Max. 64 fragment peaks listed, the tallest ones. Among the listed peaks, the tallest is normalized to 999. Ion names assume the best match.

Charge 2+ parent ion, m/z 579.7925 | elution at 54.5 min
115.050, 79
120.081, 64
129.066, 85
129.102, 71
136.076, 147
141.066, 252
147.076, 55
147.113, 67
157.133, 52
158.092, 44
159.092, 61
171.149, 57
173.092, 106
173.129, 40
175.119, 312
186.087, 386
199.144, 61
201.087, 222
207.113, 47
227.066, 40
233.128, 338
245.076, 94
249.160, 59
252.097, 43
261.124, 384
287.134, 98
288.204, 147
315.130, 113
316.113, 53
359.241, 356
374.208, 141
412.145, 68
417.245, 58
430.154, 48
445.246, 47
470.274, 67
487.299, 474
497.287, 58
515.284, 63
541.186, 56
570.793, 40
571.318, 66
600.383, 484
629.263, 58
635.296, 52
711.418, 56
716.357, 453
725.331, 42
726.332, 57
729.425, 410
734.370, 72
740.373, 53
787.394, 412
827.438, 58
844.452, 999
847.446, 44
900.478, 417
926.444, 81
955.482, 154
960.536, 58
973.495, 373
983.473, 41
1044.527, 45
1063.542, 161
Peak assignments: 175.119 y1 +R, 288.204 y2 +L, 359.241 y3 +A, 487.299 y4 +Q, 600.383 y5 +L, 729.425 y6 +E, 844.452 y7 +D, 973.495 y8 +E, 1044.527 y9 +A, 115.050 b2 +GG, 186.087 b3 +A, 315.130 b4 +E, 430.154 b5 +D, 470.274 y4-NH3, 711.418 y6-H2O, 955.482 y8-H2O, 412.145 b5-H2O, 541.186 b6-H2O, 158.092 a3, 287.134 a4, 129.066 GA internal, 173.092 AE-CO internal, 201.087 AE internal, 227.066 ED-H2O internal, 245.076 ED internal, 316.113 AED internal
What it could be:
1) GGAEDELQALR: firm, 99%
Molecular formula: C47H79N15O19; Mass error: +2.4 ppm; Explained intensity: 55%; From protein: Plectin (Plec, P30427); Residues: 1609-1619; Protein's organism: Rattus norvegicus; Neutral mass: 1157.570 Da; Order not shown by the fragments: none

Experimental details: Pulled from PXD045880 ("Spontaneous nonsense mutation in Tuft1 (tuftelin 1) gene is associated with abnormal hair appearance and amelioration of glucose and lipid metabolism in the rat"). The sample was prepared from Rattus norvegicus. Protease: trypsin. Mass spectrometer Orbitrap Exploris 480, fragmentation HCD.